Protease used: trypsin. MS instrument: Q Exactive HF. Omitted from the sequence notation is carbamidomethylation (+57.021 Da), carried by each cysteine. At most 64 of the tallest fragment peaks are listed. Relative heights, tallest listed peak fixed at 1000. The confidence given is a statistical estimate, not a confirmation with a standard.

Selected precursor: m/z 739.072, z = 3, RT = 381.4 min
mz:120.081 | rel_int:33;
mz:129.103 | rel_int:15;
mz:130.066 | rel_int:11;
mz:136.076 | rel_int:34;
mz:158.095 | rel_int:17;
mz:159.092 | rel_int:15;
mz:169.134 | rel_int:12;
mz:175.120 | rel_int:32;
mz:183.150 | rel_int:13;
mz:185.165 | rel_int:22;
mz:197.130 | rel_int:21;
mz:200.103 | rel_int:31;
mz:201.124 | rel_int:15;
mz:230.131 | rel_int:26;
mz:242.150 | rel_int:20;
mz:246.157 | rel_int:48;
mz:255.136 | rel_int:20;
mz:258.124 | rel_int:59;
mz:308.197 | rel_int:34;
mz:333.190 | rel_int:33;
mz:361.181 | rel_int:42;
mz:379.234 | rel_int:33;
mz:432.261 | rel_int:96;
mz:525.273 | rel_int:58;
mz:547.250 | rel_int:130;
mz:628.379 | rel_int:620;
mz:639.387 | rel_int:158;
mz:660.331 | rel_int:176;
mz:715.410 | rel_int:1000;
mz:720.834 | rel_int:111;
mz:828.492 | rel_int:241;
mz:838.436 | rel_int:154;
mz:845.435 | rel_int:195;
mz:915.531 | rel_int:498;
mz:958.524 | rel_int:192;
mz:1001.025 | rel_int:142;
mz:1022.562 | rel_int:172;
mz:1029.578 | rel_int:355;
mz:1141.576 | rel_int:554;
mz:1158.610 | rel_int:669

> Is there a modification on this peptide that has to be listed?
None.

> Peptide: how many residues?
Residue count: 21.

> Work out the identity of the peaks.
[(175.120, "y1 +R"), (333.190, "y3 +AS"), (432.261, "y4 +V"), (628.379, "y6 +PV"), (715.410, "y7 +S"), (828.492, "y8 +L"), (915.531, "y9 +S"), (1029.578, "y10 +N"), (1158.610, "y11 +E"), (258.124, "b2 +WA"), (845.435, "b8"), (958.524, "b9 +L"), (158.095, "y1-NH3"), (1141.576, "y11-NH3"), (230.131, "a2"), (169.134, "int(PV-CO)"), (197.130, "int(PV)"), (200.103, "int(AQ)"), (201.124, "int(SL)"), (242.150, "int(QL)"), (120.081, "imm F"), (159.092, "imm W")]

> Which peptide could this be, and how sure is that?
WAFGAIAQLVENSLSPVVASR
Confidence: 0.99

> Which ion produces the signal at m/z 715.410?
m/z 715.410 is y7: the last 7 residues (SPVVASR), charge 1+.

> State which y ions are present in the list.
y1, y3, y4, y6, y7, y8, y9, y10 and y11.

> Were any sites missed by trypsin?
No site was missed.